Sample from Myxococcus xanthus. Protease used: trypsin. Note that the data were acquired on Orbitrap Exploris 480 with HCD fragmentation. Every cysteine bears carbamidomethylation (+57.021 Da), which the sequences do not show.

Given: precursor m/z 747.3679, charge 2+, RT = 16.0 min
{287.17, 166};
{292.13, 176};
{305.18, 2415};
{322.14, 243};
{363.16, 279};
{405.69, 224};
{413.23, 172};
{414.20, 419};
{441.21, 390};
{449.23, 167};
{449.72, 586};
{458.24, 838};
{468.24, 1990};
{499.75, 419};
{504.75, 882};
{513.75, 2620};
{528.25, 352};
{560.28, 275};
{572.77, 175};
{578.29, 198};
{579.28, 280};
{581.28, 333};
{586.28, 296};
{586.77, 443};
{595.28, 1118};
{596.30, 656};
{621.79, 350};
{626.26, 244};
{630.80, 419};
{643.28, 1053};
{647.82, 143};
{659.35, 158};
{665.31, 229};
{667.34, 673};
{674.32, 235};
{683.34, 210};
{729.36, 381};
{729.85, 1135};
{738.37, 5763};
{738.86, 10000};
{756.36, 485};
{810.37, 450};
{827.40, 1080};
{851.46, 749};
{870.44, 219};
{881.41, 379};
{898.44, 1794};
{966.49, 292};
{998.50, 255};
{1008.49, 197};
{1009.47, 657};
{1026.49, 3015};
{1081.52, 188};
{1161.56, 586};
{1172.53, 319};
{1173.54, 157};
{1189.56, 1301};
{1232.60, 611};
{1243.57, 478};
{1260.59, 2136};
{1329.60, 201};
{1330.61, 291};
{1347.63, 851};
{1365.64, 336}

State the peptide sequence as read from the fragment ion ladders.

Precursor neutral mass is 1492.721 Da (m/z 747.3679, charge state 2+).

y series, read from the C-terminus, beginning at water plus a proton (19.018):
y ion 305.18: +286.16 = residues left unassigned
y ion 468.24: +163.06 = Y
y ion 596.30: +128.06 = Q
y ion 667.34: +71.04 = A
y ion 851.46: +184.12 = a gap consistent with A + L/I
y ion 966.49: +115.03 = D
y ion 1081.52: +115.03 = D
From the end of the y ladder to the whole peptide (MH+): 412.21 = residues left unassigned

b ladder, starting at 1.007 for a proton, read from the N-terminus:
b ion 413.23: +412.22 = residues left unassigned
b ion 528.25: +115.02 = D
b ion 643.28: +115.03 = D
b ion 756.36: +113.08 = L/I
b ion 827.40: +71.04 = A
b ion 898.44: +71.04 = A
b ion 1026.49: +128.05 = Q
b ion 1189.56: +163.07 = Y
b ion 1260.59: +71.03 = A
b ion 1347.63: +87.04 = S
Whole peptide (MH+, less water) minus the last b ion: 128.09 = K

That gives [412.22 Da]DDLAAQYASK; these steps do not settle the rest. L = Leu or Ile.

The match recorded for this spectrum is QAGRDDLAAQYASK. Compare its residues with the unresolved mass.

412.22 Da is QAGR, whose residues add up to 412.218.
Its calculated mass is 1492.727 Da, and the precursor gives 1492.721.

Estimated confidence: 0.99
Peaks accounted for: 287.17 (y3-H2O), 292.13 (internal QY), 305.18 (y3), 322.14 (internal YAS), 363.16 (internal AQY), 405.69 (b8-NH3²⁺), 413.23 (b4), 414.20 (b8²⁺), 441.21 (b9-NH3²⁺), 449.72 (b9²⁺), 468.24 (y4), 504.75 (b10-H2O²⁺), 513.75 (b10²⁺), 528.25 (b5), 578.29 (y5-H2O), 579.28 (y5-NH3), 586.28 (b11-H2O²⁺), 586.77 (b11-NH3²⁺), 595.28 (b11²⁺), 596.30 (y5), 621.79 (b12-H2O²⁺), 626.26 (b6-NH3), 630.80 (b12²⁺), 643.28 (b6), 647.82 (y12²⁺), 665.31 (b13-H2O²⁺), 667.34 (y6), 674.32 (b13²⁺), 683.34 (y13²⁺), 738.86 (p-NH3²⁺), 756.36 (b7), 810.37 (b8-NH3), 827.40 (b8), 851.46 (y8), 870.44 (a9), 881.41 (b9-NH3), 898.44 (b9), 966.49 (y9), 998.50 (a10), 1008.49 (b10-H2O), 1009.47 (b10-NH3), 1026.49 (b10), 1081.52 (y10), 1161.56 (a11), 1172.53 (b11-NH3), 1189.56 (b11), 1232.60 (a12), 1243.57 (b12-NH3), 1260.59 (b12), 1329.60 (b13-H2O), 1330.61 (b13-NH3), 1347.63 (b13)